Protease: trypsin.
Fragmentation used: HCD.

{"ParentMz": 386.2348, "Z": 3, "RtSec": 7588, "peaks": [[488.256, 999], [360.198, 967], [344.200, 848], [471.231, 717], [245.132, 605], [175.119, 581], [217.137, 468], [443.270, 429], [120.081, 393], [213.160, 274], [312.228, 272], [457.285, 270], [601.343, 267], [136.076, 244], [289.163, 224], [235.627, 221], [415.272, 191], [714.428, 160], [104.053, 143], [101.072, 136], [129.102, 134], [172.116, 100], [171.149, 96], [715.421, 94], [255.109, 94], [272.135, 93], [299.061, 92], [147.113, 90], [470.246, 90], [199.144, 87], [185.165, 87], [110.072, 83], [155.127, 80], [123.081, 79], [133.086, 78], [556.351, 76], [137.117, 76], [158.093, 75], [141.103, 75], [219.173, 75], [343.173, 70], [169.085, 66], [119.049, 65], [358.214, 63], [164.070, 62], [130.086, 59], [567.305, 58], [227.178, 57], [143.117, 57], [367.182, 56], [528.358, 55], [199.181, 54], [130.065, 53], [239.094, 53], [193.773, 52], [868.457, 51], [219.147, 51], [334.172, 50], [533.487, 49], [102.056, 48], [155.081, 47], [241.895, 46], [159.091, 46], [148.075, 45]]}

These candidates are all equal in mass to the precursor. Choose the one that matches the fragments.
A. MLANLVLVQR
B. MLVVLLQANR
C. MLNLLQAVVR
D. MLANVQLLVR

It is B, MLVVLLQANR.

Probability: 99%
Peak labels: 101.072: imm(Q); 104.053: imm(M); 158.093: y1-NH3; 171.149: VV-CO internal; 175.119: y1; 185.165: LV-CO internal; 199.144: VV internal; 199.181: LL-CO internal; 213.160: LV internal; 217.137: a2; 227.178: LL internal; 245.132: b2; 272.135: y2-NH3; 289.163: y2; 312.228: LVV internal; 343.173: y3-NH3; 344.200: b3; 360.198: y3; 415.272: a4; 443.270: b4; 470.246: y4-H2O; 471.231: y4-NH3; 488.256: y4; 528.358: a5; 556.351: b5; 601.343: y5; 714.428: y6